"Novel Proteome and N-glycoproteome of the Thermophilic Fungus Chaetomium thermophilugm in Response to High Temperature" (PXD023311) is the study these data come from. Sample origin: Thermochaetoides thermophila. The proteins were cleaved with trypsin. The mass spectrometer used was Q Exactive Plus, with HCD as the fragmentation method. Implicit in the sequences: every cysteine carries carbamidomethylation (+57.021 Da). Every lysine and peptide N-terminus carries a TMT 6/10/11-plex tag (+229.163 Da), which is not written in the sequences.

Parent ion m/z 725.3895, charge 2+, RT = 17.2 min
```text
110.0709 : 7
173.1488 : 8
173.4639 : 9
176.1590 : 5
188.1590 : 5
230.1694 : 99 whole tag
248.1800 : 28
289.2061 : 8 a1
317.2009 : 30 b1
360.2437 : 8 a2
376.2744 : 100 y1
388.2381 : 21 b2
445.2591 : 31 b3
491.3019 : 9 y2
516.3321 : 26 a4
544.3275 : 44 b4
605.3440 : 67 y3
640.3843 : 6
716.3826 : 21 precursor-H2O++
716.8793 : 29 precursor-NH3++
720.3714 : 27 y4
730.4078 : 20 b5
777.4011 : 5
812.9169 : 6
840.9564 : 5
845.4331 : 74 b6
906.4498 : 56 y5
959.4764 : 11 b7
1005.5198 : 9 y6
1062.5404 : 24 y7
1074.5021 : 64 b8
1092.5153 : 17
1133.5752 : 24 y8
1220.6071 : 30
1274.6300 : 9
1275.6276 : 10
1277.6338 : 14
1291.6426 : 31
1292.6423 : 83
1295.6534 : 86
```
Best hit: SAGVWDNDK
ID confidence: confident
Close rivals: none
Modified residues: only the fixed ones
Monoisotopic mass: 1448.7665 Da
Error: -1.4 ppm
Source protein: Superoxide dismutase 1 copper chaperone (CTHT_0071390, G0SFM6)
Location: 244-252
Order taken from the database: none